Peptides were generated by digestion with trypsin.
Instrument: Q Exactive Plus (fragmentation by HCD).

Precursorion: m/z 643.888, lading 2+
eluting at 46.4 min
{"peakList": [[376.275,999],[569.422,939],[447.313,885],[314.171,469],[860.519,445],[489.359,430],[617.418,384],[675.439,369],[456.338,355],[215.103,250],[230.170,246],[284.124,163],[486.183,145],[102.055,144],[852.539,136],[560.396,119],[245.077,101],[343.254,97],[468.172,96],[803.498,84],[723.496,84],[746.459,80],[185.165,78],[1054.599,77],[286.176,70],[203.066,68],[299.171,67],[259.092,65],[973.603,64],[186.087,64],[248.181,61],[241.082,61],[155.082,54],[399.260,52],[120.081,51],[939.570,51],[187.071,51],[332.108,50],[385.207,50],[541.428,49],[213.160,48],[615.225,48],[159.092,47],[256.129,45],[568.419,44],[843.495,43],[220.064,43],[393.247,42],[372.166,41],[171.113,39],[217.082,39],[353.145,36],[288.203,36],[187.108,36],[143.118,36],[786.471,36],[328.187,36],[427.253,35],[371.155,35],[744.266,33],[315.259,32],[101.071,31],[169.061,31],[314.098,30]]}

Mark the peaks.
y1+ +K(tmt) = 376.275; y2+ +L = 489.359; y3+ +W = 675.439; y4+ +Q = 803.498; y5+ +G = 860.519; y6+ +I = 973.603; b2+ +VD = 215.103; b3+ +V = 314.171; b4+ +I = 427.253; y4-NH3+ = 786.471; y5-NH3+ = 843.495; a2+ = 187.108; a3+ = 286.176; a4+ = 399.260; int(IGQ) = 299.171; int(DVI) = 328.187; int(GQW) = 372.166; int(DVIG) = 385.207; imm(Q) = 101.071; imm(W) = 159.092; intact tag = 230.170

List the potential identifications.
VDVIGQWLK(tmt) - 99%